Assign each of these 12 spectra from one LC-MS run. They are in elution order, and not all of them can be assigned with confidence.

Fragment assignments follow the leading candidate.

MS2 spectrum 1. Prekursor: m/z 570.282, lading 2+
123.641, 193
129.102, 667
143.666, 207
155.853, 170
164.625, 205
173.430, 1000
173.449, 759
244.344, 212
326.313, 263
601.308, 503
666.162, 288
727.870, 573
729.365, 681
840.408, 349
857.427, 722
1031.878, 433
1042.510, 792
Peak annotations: 601.308 y6+; 729.365 y7+; 840.408 y8-NH3+; 857.427 y8+; 1042.510 y10+
Likeliest peptide: PGQQQSGQGPR
How sure: 90%
Calculated mass: 1138.5479 Da | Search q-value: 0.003 | Order not fixed by the main ion series: G2-Q3, S6-R11

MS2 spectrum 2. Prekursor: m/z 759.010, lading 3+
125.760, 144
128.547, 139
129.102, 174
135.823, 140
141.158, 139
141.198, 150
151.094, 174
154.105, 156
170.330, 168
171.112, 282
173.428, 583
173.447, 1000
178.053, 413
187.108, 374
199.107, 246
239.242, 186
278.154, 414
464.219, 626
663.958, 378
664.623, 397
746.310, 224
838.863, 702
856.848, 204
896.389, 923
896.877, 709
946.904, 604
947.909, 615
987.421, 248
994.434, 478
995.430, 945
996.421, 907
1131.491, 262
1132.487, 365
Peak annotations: 129.102 y1-H2O+; 171.112 int(IG); 187.108 b2+; 199.107 int(PT); 278.154 y2+; 464.219 y4+; 663.958 y17+++; 838.863 y14++; 896.389 y15++; 946.904 y16++; 994.434 y8+; 995.430 y17++; 1131.491 y9+; 1132.487 y9+ M+1
Likeliest peptide: VSVPTN[Deamidated]GQC[Carbamidomethyl]SLHC[Carbamidomethyl]EQIGEMK
How sure: 98%
Calculated mass: 2274.0079 Da | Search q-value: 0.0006 | Order not fixed by the main ion series: V1-S2, G7-L11, C13-I16, G17-E18, M19-K20

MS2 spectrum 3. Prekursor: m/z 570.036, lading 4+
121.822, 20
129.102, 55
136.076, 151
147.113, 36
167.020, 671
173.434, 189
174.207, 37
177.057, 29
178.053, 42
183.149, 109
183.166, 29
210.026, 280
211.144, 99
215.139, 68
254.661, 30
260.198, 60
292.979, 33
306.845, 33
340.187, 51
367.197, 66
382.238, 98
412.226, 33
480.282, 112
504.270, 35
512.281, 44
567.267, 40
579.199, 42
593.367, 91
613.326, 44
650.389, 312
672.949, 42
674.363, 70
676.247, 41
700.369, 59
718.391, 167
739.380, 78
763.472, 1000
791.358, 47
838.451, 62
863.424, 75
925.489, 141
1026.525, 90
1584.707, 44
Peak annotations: 129.102 y1-H2O+; 136.076 Y immonium; 147.113 y1+; 183.149 a2+; 211.144 b2+; 260.198 y2+; 340.187 b3+; 512.281 y4+; 613.326 y5+; 700.369 y6+; 863.424 y7+
Likeliest peptide: PLEPSVQLHSYYYSTHDLK
How sure: 90%
Calculated mass: 2276.1113 Da | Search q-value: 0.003 | Order not fixed by the main ion series: P1-L2, P4-Y12, H16-D17

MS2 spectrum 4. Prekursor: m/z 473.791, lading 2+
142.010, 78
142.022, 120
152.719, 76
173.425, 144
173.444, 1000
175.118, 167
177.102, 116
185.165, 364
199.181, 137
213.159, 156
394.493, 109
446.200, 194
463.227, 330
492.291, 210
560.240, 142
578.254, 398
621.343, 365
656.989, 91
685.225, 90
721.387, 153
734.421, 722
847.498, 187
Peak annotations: 175.118 y1+; 185.165 a2+; 213.159 b2+; 492.291 y4+; 621.343 y5+; 734.421 y6+; 847.498 y7+
Likeliest peptide: VLLEFVAR
How sure: 99%
Calculated mass: 945.5648 Da | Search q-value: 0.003 | Order not fixed by the main ion series: F5-A7

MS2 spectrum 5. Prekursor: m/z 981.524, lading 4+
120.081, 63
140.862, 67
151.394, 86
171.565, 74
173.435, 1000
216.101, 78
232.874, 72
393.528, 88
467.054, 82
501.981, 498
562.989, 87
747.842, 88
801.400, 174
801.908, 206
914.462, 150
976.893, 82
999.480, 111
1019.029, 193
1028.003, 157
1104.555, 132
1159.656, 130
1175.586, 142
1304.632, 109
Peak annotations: 801.400 y15++; 801.908 y15++ M+1; 914.462 y17++; 1104.555 y10+; 1175.586 y11+; 1304.632 y12+
Likeliest peptide: ILSGAVGAQLPKPPSLPLEPEPEPTVEASPTEASEQKK via the M+1 peak
How sure: 60%
Runners-up: something else (40%)

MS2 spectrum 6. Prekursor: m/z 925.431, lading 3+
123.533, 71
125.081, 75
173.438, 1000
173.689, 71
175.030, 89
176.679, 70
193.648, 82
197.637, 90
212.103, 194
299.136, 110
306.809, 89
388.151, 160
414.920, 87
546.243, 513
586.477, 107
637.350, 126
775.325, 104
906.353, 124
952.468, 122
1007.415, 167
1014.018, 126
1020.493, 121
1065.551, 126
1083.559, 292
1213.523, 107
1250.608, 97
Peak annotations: 212.103 int(GPG); 299.136 int(PNS); 546.243 y5+; 775.325 y7+; 906.353 y8+; 952.468 b9-H2O+; 1007.415 y9+; 1065.551 b10-H2O+; 1083.559 b10+
Likeliest peptide: HQAIFGSQTLPNSSLWTMNN[Deamidated]GPGC[Carbamidomethyl]R
How sure: 60%
Runners-up: something else (40%)

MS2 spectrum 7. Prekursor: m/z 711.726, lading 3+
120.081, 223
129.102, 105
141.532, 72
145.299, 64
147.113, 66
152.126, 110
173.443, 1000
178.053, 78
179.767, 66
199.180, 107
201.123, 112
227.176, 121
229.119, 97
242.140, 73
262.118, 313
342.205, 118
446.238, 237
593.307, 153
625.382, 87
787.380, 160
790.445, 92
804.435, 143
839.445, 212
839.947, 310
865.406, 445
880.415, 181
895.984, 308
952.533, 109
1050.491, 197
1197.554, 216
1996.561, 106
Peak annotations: 120.081 F immonium; 129.102 y1-H2O+; 147.113 y1+; 201.123 a2+; 229.119 b2+; 342.205 b3+; 839.445 y15++; 839.947 y15++ M+1; 895.984 y16++; 952.533 y17++
Likeliest peptide: IDILASRPFLSEESSNLLK via the M+1 peak
How sure: 90%
Calculated mass: 2131.1525 Da | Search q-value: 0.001 | Order not fixed by the main ion series: I1-D2, A5-L18

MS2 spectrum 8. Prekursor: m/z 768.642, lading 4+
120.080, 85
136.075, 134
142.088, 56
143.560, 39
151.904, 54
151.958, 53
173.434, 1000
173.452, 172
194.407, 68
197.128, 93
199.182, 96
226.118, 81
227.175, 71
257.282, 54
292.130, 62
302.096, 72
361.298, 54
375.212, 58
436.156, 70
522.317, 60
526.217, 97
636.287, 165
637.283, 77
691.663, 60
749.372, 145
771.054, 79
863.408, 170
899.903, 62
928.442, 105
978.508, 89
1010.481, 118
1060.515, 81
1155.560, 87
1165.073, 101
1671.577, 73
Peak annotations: 120.080 F immonium; 136.075 Y immonium; 199.182 a2+; 227.175 b2+; 522.317 y4+; 928.442 y15++; 1010.481 y8-NH3+; 1155.560 y9+
Likeliest peptide: ILYQPQPIYVFSDTHLQDFNELPHR via the M+1 peak
How sure: 60%
Runners-up: something else (40%)

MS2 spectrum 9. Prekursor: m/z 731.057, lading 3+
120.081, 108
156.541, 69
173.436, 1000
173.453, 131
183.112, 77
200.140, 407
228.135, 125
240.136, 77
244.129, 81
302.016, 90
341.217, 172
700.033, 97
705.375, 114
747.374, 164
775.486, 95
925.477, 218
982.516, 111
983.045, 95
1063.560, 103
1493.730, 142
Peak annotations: 200.140 a2+; 228.135 b2+; 244.129 int(SGV); 341.217 b3+; 705.375 y7+; 747.374 y14++; 925.477 y18++; 1063.560 y10+; 1493.730 y14+
Likeliest peptide: NLLSGVLSDDLTEKLESASAK via the M+1 peak
How sure: 90%
Calculated mass: 2189.1427 Da | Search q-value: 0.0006 | Order not fixed by the main ion series: N1-L2, S4-L7, S8-L11, T12-K14, L15-K21

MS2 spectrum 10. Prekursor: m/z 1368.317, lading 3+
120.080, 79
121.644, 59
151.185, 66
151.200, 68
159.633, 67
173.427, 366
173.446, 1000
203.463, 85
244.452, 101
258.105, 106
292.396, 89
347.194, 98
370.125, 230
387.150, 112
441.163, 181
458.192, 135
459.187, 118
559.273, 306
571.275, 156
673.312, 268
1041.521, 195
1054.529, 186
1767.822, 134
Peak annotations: 120.080 F immonium; 258.105 b2+; 347.194 y3+; 370.125 b3-NH3+; 387.150 b3+; 441.163 b4-NH3+; 458.192 b4+; 559.273 y5+; 571.275 b5+; 673.312 y6+; 1041.521 y10+; 1054.529 y20++
Likeliest peptide: QEEAIFSTELESEALGEMPGQQATHLSFPSAINPDAEK via the M+1 peak
How sure: 60%
Runners-up: something else (40%)

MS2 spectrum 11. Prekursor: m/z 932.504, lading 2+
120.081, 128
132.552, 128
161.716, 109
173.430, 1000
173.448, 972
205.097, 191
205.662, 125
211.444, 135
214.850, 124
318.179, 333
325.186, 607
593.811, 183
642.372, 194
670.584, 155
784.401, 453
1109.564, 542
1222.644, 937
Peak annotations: 120.081 F immonium; 205.097 y1+; 318.179 y2+; 325.186 int(PVQ); 642.372 y5+; 784.401 b7+; 1109.564 b10+; 1222.644 b11+
Likeliest peptide: VSFVDVHPEVIPVQLW
How sure: 90%
Calculated mass: 1862.9931 Da | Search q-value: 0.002 | Order not fixed by the main ion series: V1-H7, P8-V10, P12-Q14

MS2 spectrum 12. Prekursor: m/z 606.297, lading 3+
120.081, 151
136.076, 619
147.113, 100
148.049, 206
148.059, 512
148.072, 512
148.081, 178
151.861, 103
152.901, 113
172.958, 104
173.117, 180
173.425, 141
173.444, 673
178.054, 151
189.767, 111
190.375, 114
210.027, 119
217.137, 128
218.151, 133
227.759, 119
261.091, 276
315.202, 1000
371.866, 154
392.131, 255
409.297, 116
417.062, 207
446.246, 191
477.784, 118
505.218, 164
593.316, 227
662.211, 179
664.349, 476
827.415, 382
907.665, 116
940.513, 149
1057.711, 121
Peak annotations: 120.081 F immonium; 136.076 Y immonium; 147.113 y1+; 218.151 y2+; 261.091 b2+; 315.202 y3+; 392.131 b3+; 446.246 y4+; 505.218 b4+; 593.316 y5+; 664.349 y6+; 827.415 y7+; 940.513 y8+
Likeliest peptide: MEMLIEELYAFMPAK via the M+1 peak
How sure: 99%
Calculated mass: 1814.8657 Da | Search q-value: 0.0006 | Order not fixed by the main ion series: M1-E2, I5-E7

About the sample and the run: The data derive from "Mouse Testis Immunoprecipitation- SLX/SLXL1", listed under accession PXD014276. In terms of species, the sample is from Mus musculus. Testis lysate IP with SLX/SLXL1 antibody on protein A Dynabeads, on-bead trypsin digestion, C18 desalting, nano LC (C18 50 cm, 180 min gradient), Orbitrap Fusion, data-dependent CID. The sample: material: testis lysate; treatment: SLX/SLXL1 antibody immunoprecipitation. Enzymatic digestion was performed using trypsin. MS2 fragmentation method: HCD.